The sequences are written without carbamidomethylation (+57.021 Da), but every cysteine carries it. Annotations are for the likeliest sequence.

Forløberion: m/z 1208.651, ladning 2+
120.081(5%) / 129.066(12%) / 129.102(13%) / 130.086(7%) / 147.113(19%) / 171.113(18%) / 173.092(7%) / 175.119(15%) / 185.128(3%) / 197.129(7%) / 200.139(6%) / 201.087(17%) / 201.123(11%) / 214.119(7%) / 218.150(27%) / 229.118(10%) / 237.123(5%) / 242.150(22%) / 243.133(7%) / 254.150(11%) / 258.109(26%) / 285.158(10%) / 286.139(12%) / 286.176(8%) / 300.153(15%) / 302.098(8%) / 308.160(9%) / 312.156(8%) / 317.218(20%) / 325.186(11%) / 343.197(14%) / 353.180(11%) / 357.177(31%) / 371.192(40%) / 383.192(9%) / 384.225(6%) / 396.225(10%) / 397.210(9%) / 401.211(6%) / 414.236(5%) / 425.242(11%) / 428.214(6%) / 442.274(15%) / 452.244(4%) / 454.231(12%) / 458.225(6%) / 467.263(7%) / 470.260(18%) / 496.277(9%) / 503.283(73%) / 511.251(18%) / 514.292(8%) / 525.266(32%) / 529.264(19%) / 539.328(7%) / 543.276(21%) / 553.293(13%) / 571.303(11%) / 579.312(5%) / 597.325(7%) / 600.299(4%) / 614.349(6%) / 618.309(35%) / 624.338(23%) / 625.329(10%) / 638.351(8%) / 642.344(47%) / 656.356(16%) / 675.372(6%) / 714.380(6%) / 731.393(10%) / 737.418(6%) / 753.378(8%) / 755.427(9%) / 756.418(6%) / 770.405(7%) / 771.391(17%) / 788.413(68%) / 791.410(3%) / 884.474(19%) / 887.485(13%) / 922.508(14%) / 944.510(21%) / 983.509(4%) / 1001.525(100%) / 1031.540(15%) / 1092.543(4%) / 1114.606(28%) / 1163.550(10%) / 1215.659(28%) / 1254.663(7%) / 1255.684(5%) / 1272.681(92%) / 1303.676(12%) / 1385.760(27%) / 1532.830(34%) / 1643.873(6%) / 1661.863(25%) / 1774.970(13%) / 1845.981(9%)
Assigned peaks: {"y1 +K": 147.113, "y2 +A": 218.150, "y3 +V": 317.218, "y5 +GE": 503.283, "y6 +D": 618.309, "y7 +I": 731.393, "y8 +G": 788.413, "y9 +V": 887.485, "y10 +G": 944.510, "y11 +G": 1001.525, "y12 +I": 1114.606, "y13 +T": 1215.659, "y14 +G": 1272.681, "y15 +L": 1385.760, "y16 +F": 1532.830, "y17 +E": 1661.863, "y18 +I": 1774.970, "y19 +A": 1845.981, "b2 +LG": 171.113, "b3 +A": 242.150, "b4 +E": 371.192, "b5 +V": 470.260, "b6 +T": 571.303, "b7 +A": 642.344, "b8 +I": 755.427, "b9 +E": 884.474, "b10 +F": 1031.540, "y1-H2O": 129.102, "y1-NH3": 130.086, "y2-H2O": 200.139, "y2-NH3": 201.123, "y6-H2O": 600.299, "y8-H2O": 770.405, "y8-NH3": 771.391, "y11-H2O": 983.509, "y14-H2O": 1254.663, "y17-H2O": 1643.873, "b4-H2O": 353.180, "b5-H2O": 452.244, "b6-H2O": 553.293, "b7-H2O": 624.338, "b8-H2O": 737.418, "a4": 343.197, "a7": 614.349, "internal GA": 129.066, "internal TA": 173.092, "internal AI": 185.128, "internal AE": 201.087, "internal GGV": 214.119, "internal EV": 229.118, "internal IE": 243.133, "internal GAE": 258.109, "internal GID": 286.139, "internal TAI": 286.176, "internal AEV": 300.153, "internal DGE": 302.098, "internal GAEV": 357.177, "immonium F": 120.081}
Candidates:
  LGAEVTAIEFLGTIGGVGIDGEVAK, probability 99%
Molecular formula: C108H178N26O36
Explained intensity: 74%
Cleavages seen: 22 of 24
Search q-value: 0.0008
Protein: Dihydrolipoyl dehydrogenase (LOC118261980, A0A9R0CTM4)
Location: 223-247
Species: Spodoptera frugiperda
Measured neutral mass: 2415.287 Da
Stretches of unproven order: L1-G2, G21-E22

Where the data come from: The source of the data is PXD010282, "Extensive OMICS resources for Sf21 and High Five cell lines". The study's record names Spodoptera frugiperda and Trichoplusia ni. Digested with trypsin. Fragment m/z values are singly charged equivalents where a charge could be assigned, and as recorded otherwise.